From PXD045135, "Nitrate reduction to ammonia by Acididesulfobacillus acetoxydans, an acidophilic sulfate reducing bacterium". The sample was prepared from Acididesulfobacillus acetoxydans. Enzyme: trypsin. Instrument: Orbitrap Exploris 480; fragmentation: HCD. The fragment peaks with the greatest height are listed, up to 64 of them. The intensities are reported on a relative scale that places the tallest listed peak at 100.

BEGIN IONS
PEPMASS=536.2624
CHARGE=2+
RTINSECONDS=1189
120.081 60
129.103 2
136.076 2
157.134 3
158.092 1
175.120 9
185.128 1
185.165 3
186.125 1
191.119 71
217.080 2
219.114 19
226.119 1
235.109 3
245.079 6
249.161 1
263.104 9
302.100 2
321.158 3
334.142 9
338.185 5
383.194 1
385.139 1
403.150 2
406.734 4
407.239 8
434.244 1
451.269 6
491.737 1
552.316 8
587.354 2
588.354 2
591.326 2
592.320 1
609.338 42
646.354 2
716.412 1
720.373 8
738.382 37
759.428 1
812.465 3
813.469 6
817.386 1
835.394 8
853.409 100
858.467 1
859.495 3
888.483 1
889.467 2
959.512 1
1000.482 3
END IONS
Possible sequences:
  AFDEGTLYR	0.99
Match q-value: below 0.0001
Precursor neutral mass: 1070.510 Da
Order not shown by the fragments: none
Peaks accounted for:
| m/z | ion |
|---|---|
| 120.081 | imm F |
| 136.076 | imm Y |
| 158.092 | y1-17 |
| 175.120 | y1 |
| 191.119 | a2 |
| 219.114 | b2 |
| 235.109 | internal-FD-28 |
| 245.079 | internal-DE |
| 263.104 | internal-FD |
| 302.100 | internal-DEG |
| 321.158 | y2-17 |
| 334.142 | b3 |
| 338.185 | y2 |
| 403.150 | internal-DEGT |
| 434.244 | y3-17 |
| 451.269 | y3 |
| 491.737 | y8-18(2+) |
| 552.316 | y4 |
| 591.326 | y5-18 |
| 609.338 | y5 |
| 720.373 | y6-18 |
| 738.382 | y6 |
| 835.394 | y7-18 |
| 853.409 | y7 |
| 1000.482 | y8 |